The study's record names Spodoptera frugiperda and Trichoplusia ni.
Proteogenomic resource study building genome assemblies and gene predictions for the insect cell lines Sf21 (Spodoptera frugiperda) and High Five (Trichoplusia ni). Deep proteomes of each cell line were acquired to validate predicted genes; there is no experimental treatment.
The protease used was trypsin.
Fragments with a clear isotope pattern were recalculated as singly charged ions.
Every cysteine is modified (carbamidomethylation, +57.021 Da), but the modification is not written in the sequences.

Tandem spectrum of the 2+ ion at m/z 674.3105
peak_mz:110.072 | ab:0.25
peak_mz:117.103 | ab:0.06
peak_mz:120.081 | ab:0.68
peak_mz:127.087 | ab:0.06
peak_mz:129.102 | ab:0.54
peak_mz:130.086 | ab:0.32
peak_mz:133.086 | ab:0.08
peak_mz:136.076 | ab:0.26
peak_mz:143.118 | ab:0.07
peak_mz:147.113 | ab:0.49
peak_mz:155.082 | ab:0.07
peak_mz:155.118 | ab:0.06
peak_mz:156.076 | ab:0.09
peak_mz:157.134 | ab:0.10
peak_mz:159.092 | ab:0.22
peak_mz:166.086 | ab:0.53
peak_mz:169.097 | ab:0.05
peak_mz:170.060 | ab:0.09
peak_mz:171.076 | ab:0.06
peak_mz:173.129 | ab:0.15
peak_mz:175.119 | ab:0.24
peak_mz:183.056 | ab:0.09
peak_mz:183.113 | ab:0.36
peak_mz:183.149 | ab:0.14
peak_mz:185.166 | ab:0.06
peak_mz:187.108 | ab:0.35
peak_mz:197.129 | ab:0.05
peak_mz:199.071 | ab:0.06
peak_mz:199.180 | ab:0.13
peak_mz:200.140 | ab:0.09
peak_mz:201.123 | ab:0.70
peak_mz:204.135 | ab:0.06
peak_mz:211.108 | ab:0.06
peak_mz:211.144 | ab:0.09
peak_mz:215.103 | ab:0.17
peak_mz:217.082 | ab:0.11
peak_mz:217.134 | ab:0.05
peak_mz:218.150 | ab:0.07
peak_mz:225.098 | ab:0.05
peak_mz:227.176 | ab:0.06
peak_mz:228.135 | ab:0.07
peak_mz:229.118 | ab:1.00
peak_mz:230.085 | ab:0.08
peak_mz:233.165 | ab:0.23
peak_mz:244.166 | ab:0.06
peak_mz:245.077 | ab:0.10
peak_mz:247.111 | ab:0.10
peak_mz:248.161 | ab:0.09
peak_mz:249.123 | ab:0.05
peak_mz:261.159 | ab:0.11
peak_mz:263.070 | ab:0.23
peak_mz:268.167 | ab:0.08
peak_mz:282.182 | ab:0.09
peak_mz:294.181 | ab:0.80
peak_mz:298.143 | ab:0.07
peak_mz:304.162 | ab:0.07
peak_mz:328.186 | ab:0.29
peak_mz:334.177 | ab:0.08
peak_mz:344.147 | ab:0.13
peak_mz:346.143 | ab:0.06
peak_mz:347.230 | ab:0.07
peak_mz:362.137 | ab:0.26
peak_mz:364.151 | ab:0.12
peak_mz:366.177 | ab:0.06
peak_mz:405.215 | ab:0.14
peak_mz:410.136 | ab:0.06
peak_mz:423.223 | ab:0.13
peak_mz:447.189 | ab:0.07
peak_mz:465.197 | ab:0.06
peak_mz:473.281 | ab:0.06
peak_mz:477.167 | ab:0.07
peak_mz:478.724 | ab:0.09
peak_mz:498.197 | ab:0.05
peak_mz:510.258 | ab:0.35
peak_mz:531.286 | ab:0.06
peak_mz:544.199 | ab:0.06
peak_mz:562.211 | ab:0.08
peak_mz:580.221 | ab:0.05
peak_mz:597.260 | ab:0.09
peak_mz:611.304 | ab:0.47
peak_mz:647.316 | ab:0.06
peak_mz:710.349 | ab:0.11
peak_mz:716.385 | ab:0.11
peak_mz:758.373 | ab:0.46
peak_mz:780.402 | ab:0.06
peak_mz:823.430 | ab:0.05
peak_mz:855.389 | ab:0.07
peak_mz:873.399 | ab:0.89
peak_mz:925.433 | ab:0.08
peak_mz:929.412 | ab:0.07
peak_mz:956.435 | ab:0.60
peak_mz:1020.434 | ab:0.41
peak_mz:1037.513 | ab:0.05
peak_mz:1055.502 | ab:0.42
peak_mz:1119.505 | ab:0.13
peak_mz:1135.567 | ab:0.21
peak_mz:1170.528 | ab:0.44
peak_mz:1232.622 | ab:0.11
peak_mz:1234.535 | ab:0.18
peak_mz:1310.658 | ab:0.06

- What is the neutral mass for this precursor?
  The m/z less the proton mass (1.00728), all multiplied by 2, is 1346.606 Da.

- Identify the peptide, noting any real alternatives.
  IDVM(ox)DFTSEFK, 0.99

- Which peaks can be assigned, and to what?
  imm. F (120.081); y1-18 (129.102); y1-17 (130.086); y1 (147.113); DV-28 internal (187.108); SE-18 internal (199.071); a2 (201.123); b2-18 (211.108); DV internal (215.103); SE internal (217.082); b2 (229.118); VM(ox) internal (247.111); FT internal (249.123); M(ox)D internal (263.070); y2 (294.181); b3 (328.186); DFT-18 internal (346.143); DVM(ox) internal (362.137); DFT internal (364.151); y3-18 (405.215); M(ox)DF internal (410.136); y3 (423.223); FTSE internal (465.197); DVM(ox)D internal (477.167); y4 (510.258); y5 (611.304); y6 (758.373); y7-18 (855.389); y7 (873.399); y8-64 (956.435); y8 (1020.434); y9-64 (1055.502); y9 (1119.505); y10-64 (1170.528); y10 (1234.535)

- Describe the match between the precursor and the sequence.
  Expected m/z 674.3105; deviation 0.0 ppm.

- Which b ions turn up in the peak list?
  b2 and b3.